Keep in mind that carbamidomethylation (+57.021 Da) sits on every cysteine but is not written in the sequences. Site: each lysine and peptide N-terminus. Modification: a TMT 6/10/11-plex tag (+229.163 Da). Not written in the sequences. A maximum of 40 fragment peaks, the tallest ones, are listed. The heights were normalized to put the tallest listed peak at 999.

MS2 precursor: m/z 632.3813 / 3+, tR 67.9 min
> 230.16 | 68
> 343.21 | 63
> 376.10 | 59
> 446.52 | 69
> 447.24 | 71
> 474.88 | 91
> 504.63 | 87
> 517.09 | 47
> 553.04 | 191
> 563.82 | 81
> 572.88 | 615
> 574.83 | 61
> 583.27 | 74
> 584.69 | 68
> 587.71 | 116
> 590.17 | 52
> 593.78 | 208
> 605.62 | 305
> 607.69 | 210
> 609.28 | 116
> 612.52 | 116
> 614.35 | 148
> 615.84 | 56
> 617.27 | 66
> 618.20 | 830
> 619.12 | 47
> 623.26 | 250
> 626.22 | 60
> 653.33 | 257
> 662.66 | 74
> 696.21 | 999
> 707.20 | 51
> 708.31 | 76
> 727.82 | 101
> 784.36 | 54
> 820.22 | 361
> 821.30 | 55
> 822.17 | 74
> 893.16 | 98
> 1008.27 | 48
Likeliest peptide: LIQS[Phospho]PVTNKK - high, 98%
Calculated monoisotopic mass: 1894.1261 Da | Mass error: -2.1 ppm | Intensity explained: 20% | Bond coverage: 2 of 9 | Protein's organism: Homo sapiens | Order not shown by the fragments: I2-S4, P5-K10
Fragment annotation: [(572.88, "y6(2+)"), (653.33, "b4-H3PO4"), (607.69, "y7-H3PO4(2+)"), (727.82, "y9-H3PO4(2+)"), (563.82, "y6-H2O(2+)"), (343.21, "b1")]

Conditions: Organism: Homo sapiens. Sample details: strain: HEK293T; material: cells; extract: phosphopeptide enrichment (Fe-NTA); fraction: 1. Proteolysis was carried out with trypsin. MS2 spectra: CID, acquired on Orbitrap Fusion Lumos. Fragments were measured at unit resolution, so match them within 0.5 m/z.